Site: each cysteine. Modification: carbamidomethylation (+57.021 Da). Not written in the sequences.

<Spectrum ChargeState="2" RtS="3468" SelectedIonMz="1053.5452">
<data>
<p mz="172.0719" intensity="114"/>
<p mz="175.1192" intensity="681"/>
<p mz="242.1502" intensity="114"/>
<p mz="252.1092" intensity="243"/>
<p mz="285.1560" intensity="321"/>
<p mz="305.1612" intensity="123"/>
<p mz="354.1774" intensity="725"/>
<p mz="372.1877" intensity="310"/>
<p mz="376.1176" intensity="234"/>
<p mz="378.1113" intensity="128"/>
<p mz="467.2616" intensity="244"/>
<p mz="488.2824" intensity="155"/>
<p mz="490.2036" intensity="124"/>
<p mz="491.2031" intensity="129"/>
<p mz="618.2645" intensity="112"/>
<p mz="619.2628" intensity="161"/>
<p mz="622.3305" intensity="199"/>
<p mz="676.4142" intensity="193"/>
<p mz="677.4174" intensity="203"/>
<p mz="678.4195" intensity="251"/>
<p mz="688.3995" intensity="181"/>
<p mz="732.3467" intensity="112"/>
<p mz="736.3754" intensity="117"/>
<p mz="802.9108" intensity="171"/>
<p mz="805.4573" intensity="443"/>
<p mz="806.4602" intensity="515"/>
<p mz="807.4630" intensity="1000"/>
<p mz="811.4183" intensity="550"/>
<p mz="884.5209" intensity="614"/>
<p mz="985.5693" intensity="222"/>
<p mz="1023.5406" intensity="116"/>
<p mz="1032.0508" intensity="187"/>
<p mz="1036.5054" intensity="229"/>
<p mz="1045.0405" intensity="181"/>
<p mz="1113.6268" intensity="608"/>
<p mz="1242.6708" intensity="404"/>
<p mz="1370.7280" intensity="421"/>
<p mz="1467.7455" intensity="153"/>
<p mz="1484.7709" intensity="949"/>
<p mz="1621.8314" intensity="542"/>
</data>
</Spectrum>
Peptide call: (carb)-GALSIHNQEGATPVSLALER
Estimated confidence: strong
Organism: Homo sapiens | Measured neutral mass: 2105.076 Da | Residues whose order the peaks leave open: G1-A2, G10-A11, P13-V14, S15-L16, A17-E19
Annotated peaks: [(175.1192, "y1"), (488.2824, "y4"), (688.3995, "y6"), (884.5209, "y8"), (985.5693, "y9"), (1113.6268, "y11"), (1242.6708, "y12"), (1370.7280, "y13"), (1484.7709, "y14"), (1621.8314, "y15"), (811.4183, "y15(2+)"), (172.0719, "b2"), (285.1560, "b3"), (372.1877, "b4"), (622.3305, "b6"), (736.3754, "b7"), (1467.7455, "y14-NH3"), (802.9108, "y15-NH3(2+)"), (354.1774, "b4-H2O"), (467.2616, "b5-H2O"), (1045.0405, "precursor-NH3(2+)"), (252.1092, "int. HN")]

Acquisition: Sample source (organism): Homo sapiens. Conditions of this sample: clinical group: histologically normal; time: adult; material: CD4+ T cells; extract: basic reversed-phase peptide fractionation; method: basic reversed-phase fractionation, LTQ Orbitrap Elite; fraction: 12. Enzyme: trypsin. Fragmentation was carried out by HCD.